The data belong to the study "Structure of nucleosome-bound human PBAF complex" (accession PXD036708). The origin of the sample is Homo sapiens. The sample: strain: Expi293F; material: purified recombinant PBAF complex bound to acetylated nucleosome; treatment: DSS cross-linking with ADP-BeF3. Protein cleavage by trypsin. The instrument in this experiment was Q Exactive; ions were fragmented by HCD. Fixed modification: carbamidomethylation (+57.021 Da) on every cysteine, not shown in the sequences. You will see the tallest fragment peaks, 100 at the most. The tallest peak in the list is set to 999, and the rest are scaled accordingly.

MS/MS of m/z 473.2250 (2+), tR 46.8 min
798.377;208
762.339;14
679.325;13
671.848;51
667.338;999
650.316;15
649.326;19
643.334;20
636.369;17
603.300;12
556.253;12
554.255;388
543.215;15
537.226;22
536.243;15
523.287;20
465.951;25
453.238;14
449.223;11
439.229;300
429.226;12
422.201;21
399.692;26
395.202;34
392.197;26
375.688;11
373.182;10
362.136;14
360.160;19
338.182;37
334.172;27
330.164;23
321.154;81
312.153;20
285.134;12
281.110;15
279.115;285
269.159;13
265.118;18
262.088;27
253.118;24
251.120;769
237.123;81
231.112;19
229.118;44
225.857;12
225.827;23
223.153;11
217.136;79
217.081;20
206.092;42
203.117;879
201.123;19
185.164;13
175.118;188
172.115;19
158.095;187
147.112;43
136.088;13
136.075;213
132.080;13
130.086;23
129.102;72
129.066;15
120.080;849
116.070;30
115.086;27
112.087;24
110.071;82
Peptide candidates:
1. FMIDTYR: 0.99
Formula: C43H64N10O12S
Precursor mass error: -7.5 ppm
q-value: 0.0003
Cleavage: one end was not made by the enzyme
Ions assigned:
- Imm-R-NH3, 112.087
- Imm-F, 120.080
- Imm-Y, 136.075
- y1, 175.118
- int(ID-CO), 201.123
- int(DT), 217.081
- int(ID), 229.118
- int(TY-CO), 237.123
- a2, 251.120
- int(TY), 265.118
- b2, 279.115
- int(IDT-H2O), 312.153
- y2-NH3, 321.154
- int(IDT), 330.164
- y5(2+), 334.172
- y2, 338.182
- int(MID), 360.160
- b3, 392.197
- y6(2+), 399.692
- y3-NH3, 422.201
- y3, 439.229
- y4-H2O, 536.243
- y4-NH3, 537.226
- y4, 554.255
- y5-H2O, 649.326
- y5-NH3, 650.316
- y5, 667.338
- y6, 798.377